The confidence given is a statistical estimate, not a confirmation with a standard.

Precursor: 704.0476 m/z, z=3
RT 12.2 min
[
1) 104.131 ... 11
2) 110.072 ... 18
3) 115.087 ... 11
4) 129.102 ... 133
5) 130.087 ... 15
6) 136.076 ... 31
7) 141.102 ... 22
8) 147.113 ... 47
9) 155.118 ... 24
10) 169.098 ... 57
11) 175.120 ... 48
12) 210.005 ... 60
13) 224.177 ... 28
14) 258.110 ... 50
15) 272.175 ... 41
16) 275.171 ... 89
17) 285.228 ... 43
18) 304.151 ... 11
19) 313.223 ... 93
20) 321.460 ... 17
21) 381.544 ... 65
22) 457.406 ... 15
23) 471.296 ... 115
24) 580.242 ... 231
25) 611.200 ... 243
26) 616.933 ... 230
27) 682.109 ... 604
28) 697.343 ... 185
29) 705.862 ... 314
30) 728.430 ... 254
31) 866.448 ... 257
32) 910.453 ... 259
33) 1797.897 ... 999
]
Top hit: KLAPASESAANTQDRVPVGAK - 60%
Assigned peaks:
| m/z | ion |
|---|---|
| 1797.897 | y18 |
| 129.102 | y1-18 |
| 471.296 | y5 |
| 313.223 | b3 |
| 275.171 | y3 |
| 147.113 | y1 |
| 285.228 | a3 |
| 224.177 | b2-18 |
| 130.087 | y1-17 |

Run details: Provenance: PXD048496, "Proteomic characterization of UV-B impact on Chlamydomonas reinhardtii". This sample is of Chlamydomonas reinhardtii origin. The study examines how UV-B exposure changes the proteome of the green alga Chlamydomonas reinhardtii, with attention to photoprotection and light-harvesting complex proteins. Cells were exposed to UV-B or kept under a UV-B-blocking filter, both under dim white light, for 16 h, in three biological replicates each. The sample: material: cells, membrane-enriched pellet; treatment: UV-B; time: 16 h; medium: High Salt Medium. The sample was digested using trypsin. Instrument | Q Exactive HF.